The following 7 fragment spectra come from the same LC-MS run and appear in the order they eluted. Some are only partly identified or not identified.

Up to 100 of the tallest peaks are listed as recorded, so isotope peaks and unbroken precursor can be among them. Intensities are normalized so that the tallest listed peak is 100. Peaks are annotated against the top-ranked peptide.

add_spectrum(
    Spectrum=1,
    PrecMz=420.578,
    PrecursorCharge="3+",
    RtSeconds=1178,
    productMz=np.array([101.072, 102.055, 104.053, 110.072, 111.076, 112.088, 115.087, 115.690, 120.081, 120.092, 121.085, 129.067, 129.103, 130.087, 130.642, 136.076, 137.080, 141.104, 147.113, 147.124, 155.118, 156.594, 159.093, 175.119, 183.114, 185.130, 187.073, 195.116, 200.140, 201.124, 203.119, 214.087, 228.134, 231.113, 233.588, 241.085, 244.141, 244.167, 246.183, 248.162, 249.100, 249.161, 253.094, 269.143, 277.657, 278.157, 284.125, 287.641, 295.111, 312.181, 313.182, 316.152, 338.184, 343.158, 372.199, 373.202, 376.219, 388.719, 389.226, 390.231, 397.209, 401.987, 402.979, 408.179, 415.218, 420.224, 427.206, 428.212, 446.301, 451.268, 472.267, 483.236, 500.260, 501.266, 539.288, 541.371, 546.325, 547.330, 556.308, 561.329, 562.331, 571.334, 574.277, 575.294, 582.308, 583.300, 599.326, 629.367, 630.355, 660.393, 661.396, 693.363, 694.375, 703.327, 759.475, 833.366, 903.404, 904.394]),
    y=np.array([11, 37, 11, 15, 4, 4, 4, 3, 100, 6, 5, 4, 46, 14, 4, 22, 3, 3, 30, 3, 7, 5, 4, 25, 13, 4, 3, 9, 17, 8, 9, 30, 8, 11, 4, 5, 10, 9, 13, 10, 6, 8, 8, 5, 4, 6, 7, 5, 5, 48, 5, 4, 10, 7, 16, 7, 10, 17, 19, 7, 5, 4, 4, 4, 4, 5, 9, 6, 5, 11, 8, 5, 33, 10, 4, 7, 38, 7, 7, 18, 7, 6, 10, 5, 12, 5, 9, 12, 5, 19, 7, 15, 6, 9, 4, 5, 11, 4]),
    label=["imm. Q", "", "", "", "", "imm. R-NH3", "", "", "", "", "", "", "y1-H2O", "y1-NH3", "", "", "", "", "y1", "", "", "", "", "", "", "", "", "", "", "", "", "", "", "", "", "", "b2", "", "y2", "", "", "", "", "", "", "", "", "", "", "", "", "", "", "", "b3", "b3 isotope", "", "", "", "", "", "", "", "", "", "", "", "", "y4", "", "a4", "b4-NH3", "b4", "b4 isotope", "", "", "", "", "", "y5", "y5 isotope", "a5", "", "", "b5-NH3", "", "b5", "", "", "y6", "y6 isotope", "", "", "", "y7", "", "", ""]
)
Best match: RSQQVVDSLVK as its M+1 isotope 0.99
Explained intensity: 27%; Precursor neutral mass: 1258.712 Da (M+1 peak)

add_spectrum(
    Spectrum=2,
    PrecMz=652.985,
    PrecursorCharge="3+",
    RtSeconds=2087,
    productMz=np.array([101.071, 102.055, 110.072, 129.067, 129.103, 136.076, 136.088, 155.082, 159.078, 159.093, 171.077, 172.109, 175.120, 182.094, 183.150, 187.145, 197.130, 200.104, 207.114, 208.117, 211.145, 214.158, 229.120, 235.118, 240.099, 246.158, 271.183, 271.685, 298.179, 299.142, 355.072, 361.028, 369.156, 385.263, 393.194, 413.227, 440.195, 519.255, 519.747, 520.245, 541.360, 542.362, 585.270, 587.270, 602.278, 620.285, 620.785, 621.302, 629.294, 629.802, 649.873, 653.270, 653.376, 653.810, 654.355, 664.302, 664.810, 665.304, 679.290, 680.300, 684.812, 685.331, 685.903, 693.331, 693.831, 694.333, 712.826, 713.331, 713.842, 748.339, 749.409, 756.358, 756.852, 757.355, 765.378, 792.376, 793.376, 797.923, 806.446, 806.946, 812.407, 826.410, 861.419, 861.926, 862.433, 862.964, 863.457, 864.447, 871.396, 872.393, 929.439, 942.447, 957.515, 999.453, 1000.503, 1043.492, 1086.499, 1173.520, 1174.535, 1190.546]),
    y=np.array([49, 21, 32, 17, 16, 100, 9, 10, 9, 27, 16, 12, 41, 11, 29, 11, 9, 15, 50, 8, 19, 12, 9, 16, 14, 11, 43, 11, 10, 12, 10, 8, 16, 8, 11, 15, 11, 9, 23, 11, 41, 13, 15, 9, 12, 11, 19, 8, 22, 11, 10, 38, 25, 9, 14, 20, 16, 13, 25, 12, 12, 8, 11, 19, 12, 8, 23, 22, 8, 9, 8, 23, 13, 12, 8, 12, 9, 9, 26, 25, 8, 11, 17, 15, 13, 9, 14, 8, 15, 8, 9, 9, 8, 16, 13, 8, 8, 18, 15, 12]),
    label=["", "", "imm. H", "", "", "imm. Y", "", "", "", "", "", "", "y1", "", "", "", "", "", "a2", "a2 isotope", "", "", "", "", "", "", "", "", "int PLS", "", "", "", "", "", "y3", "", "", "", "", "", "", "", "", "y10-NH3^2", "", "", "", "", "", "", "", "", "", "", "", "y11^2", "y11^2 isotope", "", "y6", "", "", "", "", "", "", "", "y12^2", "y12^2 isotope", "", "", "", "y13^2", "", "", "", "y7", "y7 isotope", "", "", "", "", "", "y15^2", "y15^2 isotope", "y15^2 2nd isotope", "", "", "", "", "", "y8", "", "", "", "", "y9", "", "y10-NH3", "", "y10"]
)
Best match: AYPLSPHFNHLGNDMSR as its M+1 isotope 0.99
Explained intensity: 31%; Precursor neutral mass: 1955.933 Da (M+1 peak)

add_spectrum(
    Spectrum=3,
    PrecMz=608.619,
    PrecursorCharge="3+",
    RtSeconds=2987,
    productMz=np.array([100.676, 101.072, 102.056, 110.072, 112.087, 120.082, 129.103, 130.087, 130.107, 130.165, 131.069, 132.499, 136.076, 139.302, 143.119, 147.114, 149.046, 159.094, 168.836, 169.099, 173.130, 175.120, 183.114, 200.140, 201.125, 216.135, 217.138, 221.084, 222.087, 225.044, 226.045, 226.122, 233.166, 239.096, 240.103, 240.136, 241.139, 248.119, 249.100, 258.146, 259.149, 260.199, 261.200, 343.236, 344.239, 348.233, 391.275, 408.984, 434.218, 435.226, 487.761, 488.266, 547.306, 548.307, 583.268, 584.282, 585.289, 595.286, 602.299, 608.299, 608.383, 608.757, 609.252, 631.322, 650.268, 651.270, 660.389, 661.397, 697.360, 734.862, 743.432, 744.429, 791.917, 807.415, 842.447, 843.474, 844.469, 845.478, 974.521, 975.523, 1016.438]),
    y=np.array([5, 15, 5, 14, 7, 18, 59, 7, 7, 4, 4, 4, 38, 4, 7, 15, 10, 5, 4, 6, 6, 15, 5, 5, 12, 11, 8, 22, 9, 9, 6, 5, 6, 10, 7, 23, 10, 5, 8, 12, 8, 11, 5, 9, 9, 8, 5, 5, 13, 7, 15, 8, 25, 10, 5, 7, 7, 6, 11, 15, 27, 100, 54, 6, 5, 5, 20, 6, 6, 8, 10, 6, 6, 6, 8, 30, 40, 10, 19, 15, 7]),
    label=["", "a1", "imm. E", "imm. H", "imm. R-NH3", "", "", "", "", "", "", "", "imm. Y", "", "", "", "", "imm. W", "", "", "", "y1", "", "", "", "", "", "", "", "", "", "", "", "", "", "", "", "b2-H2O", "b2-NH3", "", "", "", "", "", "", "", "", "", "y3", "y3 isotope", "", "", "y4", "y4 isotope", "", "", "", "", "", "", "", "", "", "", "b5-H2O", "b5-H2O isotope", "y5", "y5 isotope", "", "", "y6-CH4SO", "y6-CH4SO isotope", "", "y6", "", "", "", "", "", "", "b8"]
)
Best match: QHWESYGQM(ox)LLMQR as its M+1 isotope 0.80; or something else 0.20
Precursor neutral mass: 1822.835 Da (M+1 peak)

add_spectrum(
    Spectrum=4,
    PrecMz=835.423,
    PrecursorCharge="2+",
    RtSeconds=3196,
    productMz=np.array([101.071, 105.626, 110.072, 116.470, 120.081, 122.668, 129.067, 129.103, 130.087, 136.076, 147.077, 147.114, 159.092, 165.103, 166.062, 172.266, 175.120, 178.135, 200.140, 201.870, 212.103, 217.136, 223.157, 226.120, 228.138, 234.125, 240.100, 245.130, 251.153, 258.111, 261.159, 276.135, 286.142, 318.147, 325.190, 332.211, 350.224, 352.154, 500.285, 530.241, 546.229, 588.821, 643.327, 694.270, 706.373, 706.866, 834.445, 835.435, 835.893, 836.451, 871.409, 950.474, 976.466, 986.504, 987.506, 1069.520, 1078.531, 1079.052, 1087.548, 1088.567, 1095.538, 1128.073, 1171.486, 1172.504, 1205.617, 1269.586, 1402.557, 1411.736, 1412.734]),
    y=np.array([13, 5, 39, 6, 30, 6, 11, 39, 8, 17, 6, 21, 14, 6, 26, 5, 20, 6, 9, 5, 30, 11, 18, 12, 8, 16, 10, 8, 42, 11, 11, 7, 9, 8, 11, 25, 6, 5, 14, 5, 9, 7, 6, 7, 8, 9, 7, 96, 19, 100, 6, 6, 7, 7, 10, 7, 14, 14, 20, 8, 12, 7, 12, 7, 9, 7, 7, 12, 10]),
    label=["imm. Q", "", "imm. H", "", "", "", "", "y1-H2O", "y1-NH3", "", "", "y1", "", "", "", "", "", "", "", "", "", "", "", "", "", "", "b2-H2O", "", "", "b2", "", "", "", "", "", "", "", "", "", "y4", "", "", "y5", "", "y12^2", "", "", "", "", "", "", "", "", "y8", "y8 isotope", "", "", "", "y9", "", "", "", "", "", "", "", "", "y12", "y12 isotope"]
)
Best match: EQPNITTEILHMDK as its M+1 isotope 0.90
Explained intensity: 22%; Precursor neutral mass: 1668.831 Da (M+1 peak)

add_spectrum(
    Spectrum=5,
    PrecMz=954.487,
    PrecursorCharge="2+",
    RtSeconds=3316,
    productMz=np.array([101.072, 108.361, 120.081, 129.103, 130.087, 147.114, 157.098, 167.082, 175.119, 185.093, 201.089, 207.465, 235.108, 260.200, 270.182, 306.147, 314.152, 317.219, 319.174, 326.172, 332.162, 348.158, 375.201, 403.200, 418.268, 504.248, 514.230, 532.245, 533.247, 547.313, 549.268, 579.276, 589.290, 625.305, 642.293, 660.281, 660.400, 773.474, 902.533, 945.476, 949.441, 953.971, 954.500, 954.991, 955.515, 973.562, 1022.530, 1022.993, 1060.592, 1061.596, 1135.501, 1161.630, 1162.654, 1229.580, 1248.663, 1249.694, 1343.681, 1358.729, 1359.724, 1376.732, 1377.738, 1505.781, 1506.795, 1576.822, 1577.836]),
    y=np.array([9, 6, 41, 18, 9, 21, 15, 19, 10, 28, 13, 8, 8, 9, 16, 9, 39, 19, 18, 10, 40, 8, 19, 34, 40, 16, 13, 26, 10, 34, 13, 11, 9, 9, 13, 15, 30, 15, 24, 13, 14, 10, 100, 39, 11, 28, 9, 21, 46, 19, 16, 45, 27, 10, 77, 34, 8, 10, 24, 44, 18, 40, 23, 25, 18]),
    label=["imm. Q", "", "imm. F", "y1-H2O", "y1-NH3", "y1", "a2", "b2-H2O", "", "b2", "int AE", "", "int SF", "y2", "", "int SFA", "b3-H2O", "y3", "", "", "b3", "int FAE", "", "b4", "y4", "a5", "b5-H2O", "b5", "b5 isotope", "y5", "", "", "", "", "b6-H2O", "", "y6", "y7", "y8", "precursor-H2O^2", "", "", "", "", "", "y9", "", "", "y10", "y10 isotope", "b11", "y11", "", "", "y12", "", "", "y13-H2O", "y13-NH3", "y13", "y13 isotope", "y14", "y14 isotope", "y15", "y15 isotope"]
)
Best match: PSFAEQSTSAEILETGIK 0.99
Explained intensity: 70%; Precursor neutral mass: 1906.959 Da

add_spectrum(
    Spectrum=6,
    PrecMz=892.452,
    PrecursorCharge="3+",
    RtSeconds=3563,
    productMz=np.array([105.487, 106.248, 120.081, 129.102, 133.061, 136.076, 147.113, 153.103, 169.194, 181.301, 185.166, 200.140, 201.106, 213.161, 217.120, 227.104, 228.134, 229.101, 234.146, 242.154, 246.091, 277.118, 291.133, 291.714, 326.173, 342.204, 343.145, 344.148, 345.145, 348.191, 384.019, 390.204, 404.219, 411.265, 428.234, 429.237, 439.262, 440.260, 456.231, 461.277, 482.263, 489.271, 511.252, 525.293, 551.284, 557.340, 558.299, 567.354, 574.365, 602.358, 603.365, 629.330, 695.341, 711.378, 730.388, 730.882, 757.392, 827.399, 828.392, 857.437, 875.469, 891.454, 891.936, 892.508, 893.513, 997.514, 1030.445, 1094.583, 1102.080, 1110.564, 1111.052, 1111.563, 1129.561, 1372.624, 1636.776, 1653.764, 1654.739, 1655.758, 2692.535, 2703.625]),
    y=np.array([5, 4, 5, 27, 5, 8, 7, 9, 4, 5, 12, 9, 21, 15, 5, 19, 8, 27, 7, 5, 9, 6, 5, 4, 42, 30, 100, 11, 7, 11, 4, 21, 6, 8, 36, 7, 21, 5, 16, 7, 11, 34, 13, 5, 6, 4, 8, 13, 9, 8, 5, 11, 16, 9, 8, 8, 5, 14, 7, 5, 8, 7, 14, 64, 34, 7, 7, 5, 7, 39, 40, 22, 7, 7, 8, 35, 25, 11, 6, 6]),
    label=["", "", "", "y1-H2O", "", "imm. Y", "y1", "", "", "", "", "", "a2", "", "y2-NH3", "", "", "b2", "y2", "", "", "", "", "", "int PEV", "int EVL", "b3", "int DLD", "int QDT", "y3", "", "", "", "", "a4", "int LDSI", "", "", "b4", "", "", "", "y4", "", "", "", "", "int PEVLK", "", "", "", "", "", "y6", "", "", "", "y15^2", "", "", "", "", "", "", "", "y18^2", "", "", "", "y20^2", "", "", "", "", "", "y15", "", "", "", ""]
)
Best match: PMNIPEVLKPGQDTTDLDSIYNSK 0.90
Explained intensity: 44%; Precursor neutral mass: 2674.334 Da

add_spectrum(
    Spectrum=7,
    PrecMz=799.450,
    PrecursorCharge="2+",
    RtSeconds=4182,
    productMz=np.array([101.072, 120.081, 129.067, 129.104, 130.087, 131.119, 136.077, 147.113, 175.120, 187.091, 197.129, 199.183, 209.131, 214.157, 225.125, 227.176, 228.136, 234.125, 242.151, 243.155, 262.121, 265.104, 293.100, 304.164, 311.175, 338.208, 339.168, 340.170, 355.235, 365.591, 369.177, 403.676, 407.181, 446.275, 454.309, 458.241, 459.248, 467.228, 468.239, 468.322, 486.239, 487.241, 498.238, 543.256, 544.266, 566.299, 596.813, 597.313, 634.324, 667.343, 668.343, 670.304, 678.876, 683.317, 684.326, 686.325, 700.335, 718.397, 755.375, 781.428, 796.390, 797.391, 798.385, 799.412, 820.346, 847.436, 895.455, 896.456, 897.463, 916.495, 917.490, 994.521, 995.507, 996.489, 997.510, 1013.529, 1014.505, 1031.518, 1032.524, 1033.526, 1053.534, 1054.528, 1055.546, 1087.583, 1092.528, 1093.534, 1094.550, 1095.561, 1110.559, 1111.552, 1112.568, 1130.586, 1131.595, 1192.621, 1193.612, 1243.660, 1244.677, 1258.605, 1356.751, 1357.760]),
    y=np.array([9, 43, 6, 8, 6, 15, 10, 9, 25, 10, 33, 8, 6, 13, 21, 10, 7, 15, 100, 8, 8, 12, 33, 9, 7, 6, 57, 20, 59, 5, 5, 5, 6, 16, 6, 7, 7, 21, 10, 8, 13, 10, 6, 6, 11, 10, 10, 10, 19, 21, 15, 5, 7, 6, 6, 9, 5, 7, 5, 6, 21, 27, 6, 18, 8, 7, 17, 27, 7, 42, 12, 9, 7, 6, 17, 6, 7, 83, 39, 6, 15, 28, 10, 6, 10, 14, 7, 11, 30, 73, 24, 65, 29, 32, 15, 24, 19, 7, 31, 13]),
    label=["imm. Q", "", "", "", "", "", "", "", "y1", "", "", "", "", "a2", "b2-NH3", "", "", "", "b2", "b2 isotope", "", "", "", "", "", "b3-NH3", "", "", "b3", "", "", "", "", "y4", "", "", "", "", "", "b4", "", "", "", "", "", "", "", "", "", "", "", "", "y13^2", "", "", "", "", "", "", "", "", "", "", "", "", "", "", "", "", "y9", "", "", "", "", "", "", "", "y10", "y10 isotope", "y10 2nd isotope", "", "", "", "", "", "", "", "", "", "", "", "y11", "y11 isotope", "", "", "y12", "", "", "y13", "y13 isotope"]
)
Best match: LQLLVN(deam)GNAIDALSR 0.99
Explained intensity: 36%; Precursor neutral mass: 1596.885 Da

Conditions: Derived from Saccharomyces cerevisiae. Conditions of this sample: material: mitochondria; genotype: wild type; method: Orbitrap Exploris 480, DDA positive mode. Protein digestion was performed with trypsin. Fragmentation method: HCD.